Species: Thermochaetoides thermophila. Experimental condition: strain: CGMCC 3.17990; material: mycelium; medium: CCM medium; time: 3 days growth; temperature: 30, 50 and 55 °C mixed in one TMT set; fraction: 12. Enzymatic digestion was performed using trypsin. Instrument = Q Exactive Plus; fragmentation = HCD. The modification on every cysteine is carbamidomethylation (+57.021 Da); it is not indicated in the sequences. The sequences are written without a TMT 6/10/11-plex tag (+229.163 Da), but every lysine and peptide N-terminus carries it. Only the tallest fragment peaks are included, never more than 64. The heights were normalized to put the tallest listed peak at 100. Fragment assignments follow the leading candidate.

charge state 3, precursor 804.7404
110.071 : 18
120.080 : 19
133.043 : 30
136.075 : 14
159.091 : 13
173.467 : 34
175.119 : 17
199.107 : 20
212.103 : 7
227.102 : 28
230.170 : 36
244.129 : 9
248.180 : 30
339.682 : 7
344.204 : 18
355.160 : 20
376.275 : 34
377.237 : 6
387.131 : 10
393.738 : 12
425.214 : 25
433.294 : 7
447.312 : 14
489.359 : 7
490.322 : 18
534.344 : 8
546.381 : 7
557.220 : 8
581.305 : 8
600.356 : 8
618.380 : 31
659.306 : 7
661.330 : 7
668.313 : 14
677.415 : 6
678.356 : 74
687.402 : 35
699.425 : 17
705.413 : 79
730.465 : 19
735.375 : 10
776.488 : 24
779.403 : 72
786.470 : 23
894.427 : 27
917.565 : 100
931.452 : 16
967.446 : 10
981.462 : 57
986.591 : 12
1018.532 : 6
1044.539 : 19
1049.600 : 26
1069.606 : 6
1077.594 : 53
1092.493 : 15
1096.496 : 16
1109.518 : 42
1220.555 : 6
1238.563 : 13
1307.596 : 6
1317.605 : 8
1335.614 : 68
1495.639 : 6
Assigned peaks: 175.119 is y1 +R, 425.214 is y3 +SY, 581.305 is y5 +GV, 678.356 is y6 +P, 339.682 is y6^2, 779.403 is y7 +T, 894.427 is y8 +D, 981.462 is y9 +S, 1109.518 is y10 +Q, 1238.563 is y11 +E, 1335.614 is y12 +P, 668.313 is y12^2, 1495.639 is y13 +C, 377.237 is b1 +F, 490.322 is b2 +L, 618.380 is b3 +Q, 705.413 is b4 +S, 917.565 is b6 +VL, 1077.594 is b7 +C, 661.330 is y6-NH3, 1092.493 is y10-NH3, 1220.555 is y11-H2O, 1317.605 is y12-H2O, 659.306 is y12-H2O^2, 687.402 is b4-H2O, 786.470 is b5-H2O, 677.415 is a4, 1049.600 is a7, 199.107 is internal-TP, 227.102 is internal-PE, 244.129 is internal-GVS, 355.160 is internal-PEQ, 387.131 is internal-CPE, 557.220 is internal-PEQSD, 120.080 is F immonium, 133.043 is C(cam) immonium, 136.075 is Y immonium, 230.170 is whole tag
ID: FLQSVLCPEQSDTPGVSYR
Probability correct: 99%
Modified residues: only the fixed ones
Elemental formula: C103[13C]4H167N26[15N]O34S
Mass error: -0.0 ppm
Cleavages seen: 15 of 18
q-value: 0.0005
Protein's organism: Chaetomium thermophilum
Precursor neutral mass: 2411.199 Da